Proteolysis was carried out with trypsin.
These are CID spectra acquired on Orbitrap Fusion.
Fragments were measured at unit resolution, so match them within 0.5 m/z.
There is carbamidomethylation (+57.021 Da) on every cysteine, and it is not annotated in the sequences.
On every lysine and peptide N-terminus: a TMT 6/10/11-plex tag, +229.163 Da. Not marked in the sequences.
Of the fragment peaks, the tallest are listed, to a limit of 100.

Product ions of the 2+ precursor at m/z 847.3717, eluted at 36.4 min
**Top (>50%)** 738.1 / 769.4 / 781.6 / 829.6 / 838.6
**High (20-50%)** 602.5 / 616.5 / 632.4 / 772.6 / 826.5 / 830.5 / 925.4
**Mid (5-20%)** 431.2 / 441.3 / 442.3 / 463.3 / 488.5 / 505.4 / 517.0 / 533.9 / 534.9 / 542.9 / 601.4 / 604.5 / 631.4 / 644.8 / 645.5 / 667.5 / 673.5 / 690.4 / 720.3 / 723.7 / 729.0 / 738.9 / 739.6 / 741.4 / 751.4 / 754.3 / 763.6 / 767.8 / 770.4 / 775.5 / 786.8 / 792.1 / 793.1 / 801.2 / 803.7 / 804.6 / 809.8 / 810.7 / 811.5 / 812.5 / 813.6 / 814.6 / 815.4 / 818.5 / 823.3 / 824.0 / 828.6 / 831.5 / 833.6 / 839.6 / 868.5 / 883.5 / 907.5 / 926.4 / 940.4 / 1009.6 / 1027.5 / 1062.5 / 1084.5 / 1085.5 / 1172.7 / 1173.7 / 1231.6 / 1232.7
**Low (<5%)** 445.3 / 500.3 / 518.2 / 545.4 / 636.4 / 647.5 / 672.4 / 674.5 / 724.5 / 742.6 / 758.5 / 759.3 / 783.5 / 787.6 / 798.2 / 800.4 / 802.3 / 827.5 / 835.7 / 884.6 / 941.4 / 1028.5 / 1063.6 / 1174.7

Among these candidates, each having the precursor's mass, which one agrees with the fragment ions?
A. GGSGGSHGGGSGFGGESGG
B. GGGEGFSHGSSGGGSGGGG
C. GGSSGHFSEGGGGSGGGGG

A fits best. The counts of b and y ions that match are 26 for A, 5 for B and 8 for C.

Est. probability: 99%
What each peak is:
mz,ion
431.2,b3
445.3,y6-H2O
463.3,y6
488.5,b4
545.4,b5
632.4,b6
673.5,b15^2
738.1,b16^2
741.4,a7
751.4,b7-H2O
754.3,y9
769.4,b7
770.4,b7 M+1
781.6,b17^2
826.5,b8
827.5,b8 M+1
838.6,parent-H2O^2
868.5,y11
883.5,b9
884.6,b9 M+1
925.4,y12
926.4,y12 M+1
940.4,b10
941.4,b10 M+1
1027.5,b11
1028.5,b11 M+1
1062.5,y13
1063.6,y13 M+1
1084.5,b12
1085.5,b12 M+1
1231.6,b13
1232.7,b13 M+1